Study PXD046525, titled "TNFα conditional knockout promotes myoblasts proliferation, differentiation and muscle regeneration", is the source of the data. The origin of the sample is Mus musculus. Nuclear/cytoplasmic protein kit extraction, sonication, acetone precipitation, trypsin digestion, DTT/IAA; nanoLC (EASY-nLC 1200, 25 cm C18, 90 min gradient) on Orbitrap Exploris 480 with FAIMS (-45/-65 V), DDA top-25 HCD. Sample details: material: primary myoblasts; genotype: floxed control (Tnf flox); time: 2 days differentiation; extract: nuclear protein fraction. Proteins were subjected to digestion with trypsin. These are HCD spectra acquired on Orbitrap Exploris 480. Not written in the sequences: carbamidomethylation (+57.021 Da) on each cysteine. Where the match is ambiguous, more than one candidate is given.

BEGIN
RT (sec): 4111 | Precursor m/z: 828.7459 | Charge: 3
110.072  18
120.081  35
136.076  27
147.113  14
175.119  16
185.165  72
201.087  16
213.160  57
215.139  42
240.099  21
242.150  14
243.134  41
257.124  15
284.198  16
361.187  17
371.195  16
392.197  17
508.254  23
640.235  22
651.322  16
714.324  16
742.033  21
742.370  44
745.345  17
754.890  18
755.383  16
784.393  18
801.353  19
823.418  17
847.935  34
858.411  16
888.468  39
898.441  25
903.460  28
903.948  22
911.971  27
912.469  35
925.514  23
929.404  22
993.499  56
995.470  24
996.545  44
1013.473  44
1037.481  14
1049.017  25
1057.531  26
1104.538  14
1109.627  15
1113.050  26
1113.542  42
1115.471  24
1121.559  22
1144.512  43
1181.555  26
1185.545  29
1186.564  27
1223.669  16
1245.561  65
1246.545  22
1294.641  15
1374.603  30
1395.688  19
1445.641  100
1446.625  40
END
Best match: IEQQYQSVLTLWHESHINMK, probability 90%
Calculated monoisotopic mass: 2483.2267 Da; Mass error: -4.4 ppm; Matched intensity: 35%; Cleavages seen: 13 of 19; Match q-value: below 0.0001; Protein: Dystonin (Dst, Q91ZU6); Residues the ladder does not order: I1-E2, S7-V8, E14-I17, N18-M19
Peak assignments:
| m/z | ion |
|---|---|
| 147.113 | y1+ |
| 392.197 | y3+ |
| 858.411 | y7+ |
| 995.470 | y8+ |
| 1181.555 | y9+ |
| 1294.641 | y10+ |
| 1395.688 | y11+ |
| 754.890 | y12++ |
| 847.935 | y14++ |
| 911.971 | y15++ |
| 993.499 | y16++ |
| 1057.531 | y17++ |
| 1121.559 | y18++ |
| 243.134 | b2+ |
| 371.195 | b3+ |
| 903.460 | y15-NH3++ |
| 1049.017 | y17-NH3++ |
| 1113.050 | y18-NH3++ |
| 215.139 | a2+ |
| 110.072 | Imm-H |
| 136.076 | Imm-Y |
| 912.469 | y15++ isotope |
| 1113.542 | y18-NH3++ isotope |